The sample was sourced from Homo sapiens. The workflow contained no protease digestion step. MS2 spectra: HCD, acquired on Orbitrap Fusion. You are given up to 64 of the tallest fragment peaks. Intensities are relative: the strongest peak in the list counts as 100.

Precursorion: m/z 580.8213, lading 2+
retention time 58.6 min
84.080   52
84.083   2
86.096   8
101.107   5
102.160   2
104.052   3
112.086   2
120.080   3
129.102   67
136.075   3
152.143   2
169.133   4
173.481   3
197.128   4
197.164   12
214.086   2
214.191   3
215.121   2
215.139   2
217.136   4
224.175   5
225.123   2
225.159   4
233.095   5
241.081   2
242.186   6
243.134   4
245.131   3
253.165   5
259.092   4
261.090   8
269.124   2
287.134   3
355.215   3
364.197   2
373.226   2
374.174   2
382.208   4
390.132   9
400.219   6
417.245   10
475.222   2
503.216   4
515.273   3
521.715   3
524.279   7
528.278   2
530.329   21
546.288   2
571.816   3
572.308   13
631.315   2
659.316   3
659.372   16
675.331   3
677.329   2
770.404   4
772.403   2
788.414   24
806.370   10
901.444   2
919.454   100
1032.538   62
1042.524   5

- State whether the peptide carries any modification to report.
  No, nothing to report.

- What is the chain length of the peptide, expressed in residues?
  A total of 9 residues.

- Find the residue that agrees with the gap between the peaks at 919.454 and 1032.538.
  That is a gap of 113.084, so it matches leucine or isoleucine (L/I) (residue mass 113.084).

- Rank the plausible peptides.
  KLMEEIREL (confidence 99%)

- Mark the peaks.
  919.454 y7
1032.538 y8
84.080 immonium K-NH3
788.414 y6
530.329 y4
659.372 y5
572.308 prec-NH3++
417.245 y3
390.132 int. MEE
86.096 immonium L/I
261.090 int. ME
242.186 b2
400.219 y3-NH3
101.107 a1
224.175 b2-H2O
233.095 int. ME-CO
217.136 int. LM-CO
225.159 b2-NH3
243.134 y2-H2O
259.092 int. EE
503.216 int. LMEE
770.404 y6-H2O
245.131 int. LM
571.816 prec-H2O++
355.215 b3-H2O
104.052 immonium M
214.191 a2
515.273 b8++
373.226 b3
631.315 b5
901.444 y7-H2O
112.086 immonium R-NH3
374.174 int. LME
528.278 int. EEIR
241.081 int. EE-H2O

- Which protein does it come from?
  Zinc finger protein 644 (ZNF644, Q9H582), residues 476 to 484.

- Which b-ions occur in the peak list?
  b2, b3, b5 and b8.

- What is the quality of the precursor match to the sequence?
  Error in ppm: +0.8 (calculated m/z 580.8208).